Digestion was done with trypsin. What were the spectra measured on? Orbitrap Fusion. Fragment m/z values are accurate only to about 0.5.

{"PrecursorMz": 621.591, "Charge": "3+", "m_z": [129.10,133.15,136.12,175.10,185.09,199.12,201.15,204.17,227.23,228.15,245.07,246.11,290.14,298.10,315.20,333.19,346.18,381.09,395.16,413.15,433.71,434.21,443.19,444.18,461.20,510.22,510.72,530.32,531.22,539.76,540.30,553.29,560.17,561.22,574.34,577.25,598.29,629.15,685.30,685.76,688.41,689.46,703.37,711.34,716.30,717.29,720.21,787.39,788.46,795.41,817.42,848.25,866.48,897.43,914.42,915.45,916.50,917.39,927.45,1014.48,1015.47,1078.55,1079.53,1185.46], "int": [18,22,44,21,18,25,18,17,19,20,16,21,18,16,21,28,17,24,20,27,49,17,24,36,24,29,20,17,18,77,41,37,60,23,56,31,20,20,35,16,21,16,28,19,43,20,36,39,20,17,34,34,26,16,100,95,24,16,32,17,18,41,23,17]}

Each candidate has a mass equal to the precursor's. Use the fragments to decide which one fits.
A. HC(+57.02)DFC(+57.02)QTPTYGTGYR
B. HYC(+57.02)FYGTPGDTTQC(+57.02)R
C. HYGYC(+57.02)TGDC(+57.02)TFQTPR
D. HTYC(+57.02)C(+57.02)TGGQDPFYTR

Which one? A, HC(+57.02)DFC(+57.02)QTPTYGTGYR. b and y ions matched in the spectrum: 13 for A, 3 for B, 2 for C and 2 for D.

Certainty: 99%
Annotation:
Imm-Y: 136.12
y(1): 175.10
b(2): 298.10
y(3): 395.16
b(3): 413.15
y(5): 553.29
b(4): 560.17
b(4) M+1: 561.22
b(9)²⁺: 574.34
y(6): 716.30
y(6) M+1: 717.29
b(5): 720.21
y(7): 817.42
b(6): 848.25
y(8)-NH3: 897.43
y(8): 914.42
y(9): 1015.47